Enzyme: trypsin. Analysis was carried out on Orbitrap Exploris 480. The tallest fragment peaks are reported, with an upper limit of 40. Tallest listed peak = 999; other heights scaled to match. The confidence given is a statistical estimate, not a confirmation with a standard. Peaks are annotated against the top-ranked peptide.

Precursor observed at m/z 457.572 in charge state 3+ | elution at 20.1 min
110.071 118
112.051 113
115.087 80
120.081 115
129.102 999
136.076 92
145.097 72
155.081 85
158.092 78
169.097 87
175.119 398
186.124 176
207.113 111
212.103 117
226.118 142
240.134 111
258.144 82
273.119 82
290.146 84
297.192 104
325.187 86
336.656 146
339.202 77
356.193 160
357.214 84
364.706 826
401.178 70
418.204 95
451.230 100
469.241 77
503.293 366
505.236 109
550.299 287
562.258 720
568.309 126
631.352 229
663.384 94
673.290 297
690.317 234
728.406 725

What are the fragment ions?
  175.119 y1+ +R
  290.146 y2+ +D
  418.204 y3+ +Q
  505.236 y4+ +S
  562.258 y5+ +G
  690.317 y6+ +Q
  258.144 b2+ +EK
  357.214 b3+ +V
  568.309 b6+ +PGG
  158.092 y1-NH3+
  273.119 y2-NH3+
  401.178 y3-NH3+
  673.290 y6-NH3+
  336.656 y6-H2O++
  240.134 b2-H2O+
  339.202 b3-H2O+
  550.299 b6-H2O+
  663.384 b7-H2O+
  212.103 PGG internal
  325.187 PGGL internal
  356.193 GGLQ internal

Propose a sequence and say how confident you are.
EKVPGGLQGSQDR
Confidence in the match: confident